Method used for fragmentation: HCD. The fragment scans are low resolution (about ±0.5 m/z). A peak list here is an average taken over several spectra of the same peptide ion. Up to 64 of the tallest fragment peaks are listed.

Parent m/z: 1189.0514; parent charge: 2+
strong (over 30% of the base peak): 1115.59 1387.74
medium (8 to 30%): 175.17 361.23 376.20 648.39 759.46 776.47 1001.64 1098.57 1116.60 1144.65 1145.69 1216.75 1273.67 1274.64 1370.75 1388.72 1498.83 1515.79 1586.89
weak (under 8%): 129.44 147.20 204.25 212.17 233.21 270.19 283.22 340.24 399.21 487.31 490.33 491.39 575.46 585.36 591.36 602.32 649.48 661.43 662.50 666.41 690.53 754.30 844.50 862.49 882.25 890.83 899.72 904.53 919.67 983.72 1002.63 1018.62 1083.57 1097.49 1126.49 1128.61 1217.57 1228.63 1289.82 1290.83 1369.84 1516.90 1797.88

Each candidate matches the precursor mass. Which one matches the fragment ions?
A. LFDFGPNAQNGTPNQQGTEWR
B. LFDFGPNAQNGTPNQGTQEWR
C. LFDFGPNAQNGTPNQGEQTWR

A (LFDFGPNAQNGTPNQQGTEWR). A count of matched b and y ions gives 19 for A, 17 for B and 16 for C.

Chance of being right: 99%
Peaks accounted for: 175.17 (y1); 361.23 (y2); 490.33 (y3); 591.36 (y4); 648.39 (y5); 776.47 (y6); 904.53 (y7); 1018.62 (y8); 1115.59 (y9); 1216.75 (y10); 1273.67 (y11); 1387.74 (y12); 1515.79 (y13); 1586.89 (y14); 1797.88 (y16); 899.72 (y16++); 1001.64 (y18++); 376.20 (b3); 862.49 (b8); 759.46 (y6-NH3); 1098.57 (y9-NH3); 1369.84 (y12-H2O); 1370.75 (y12-NH3); 1498.83 (y13-NH3); 844.50 (b8-H2O); 1144.65 (b11-NH3); 233.21 (a2); 1116.60 (y9 iso1); 1145.69 (b11-NH3 iso1); 1217.57 (y10 iso1); 1274.64 (y11 iso1); 1388.72 (y12 iso1); 1516.90 (y13 iso1)